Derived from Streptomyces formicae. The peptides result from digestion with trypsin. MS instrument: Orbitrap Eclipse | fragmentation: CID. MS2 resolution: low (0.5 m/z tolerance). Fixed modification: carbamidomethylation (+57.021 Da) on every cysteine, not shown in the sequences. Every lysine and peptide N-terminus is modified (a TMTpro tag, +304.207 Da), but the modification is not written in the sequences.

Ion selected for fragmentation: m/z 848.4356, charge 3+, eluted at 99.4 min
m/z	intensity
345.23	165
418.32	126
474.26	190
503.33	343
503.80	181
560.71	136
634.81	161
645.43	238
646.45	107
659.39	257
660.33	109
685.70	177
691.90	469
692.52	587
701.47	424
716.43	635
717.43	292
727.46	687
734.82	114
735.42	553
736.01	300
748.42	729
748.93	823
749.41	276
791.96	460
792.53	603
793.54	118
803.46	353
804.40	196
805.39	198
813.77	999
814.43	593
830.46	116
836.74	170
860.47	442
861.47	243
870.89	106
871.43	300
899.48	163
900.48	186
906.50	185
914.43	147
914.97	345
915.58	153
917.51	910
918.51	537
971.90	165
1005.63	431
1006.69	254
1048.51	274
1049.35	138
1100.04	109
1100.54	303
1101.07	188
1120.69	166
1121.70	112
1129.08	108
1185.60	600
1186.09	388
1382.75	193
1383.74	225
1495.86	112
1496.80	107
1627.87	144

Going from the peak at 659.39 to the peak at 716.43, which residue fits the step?
It works out to 57.04, which fits glycine (G) (residue mass 57.02).

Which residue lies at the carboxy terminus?
Arginine, i.e. R.

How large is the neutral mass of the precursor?
2542.285 Da, i.e. (m/z − 1.00728) × 3.

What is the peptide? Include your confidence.
* IQVFNVDFDLMGGSGGQEGIR	0.99

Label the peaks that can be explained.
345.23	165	y3
418.32	126	b1
474.26	190	y4
503.33	343	?
503.80	181	?
560.71	136	?
634.81	161	?
645.43	238	b3
646.45	107	b3 iso1
659.39	257	y6
660.33	109	y6 iso1
685.70	177	?
691.90	469	?
692.52	587	?
701.47	424	?
716.43	635	y7
717.43	292	y7 iso1
727.46	687	?
734.82	114	?
735.42	553	?
736.01	300	?
748.42	729	b10(2+)
748.93	823	?
749.41	276	?
791.96	460	?
792.53	603	b4
793.54	118	b4 iso1
803.46	353	y8
804.40	196	y8 iso1
805.39	198	?
813.77	999	b11(2+)
814.43	593	?
830.46	116	?
836.74	170	?
860.47	442	y9
861.47	243	y9 iso1
870.89	106	?
871.43	300	b13(2+)
899.48	163	y10-18
900.48	186	y10-17
906.50	185	b5
914.43	147	b14(2+)
914.97	345	?
915.58	153	?
917.51	910	y10
918.51	537	y10 iso1
971.90	165	b16(2+)
1005.63	431	b6
1006.69	254	b6 iso1
1048.51	274	y11
1049.35	138	y11 iso1
1100.04	109	?
1100.54	303	b18(2+)
1101.07	188	?
1120.69	166	b7
1121.70	112	b7 iso1
1129.08	108	?
1185.60	600	?
1186.09	388	?
1382.75	193	b9
1383.74	225	?
1495.86	112	b10
1496.80	107	b10 iso1
1627.87	144	?

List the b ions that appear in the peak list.
b1, b3, b4, b5, b6, b7, b9, b10, b11, b13, b14, b16 and b18.

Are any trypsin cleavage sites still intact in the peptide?
There are none.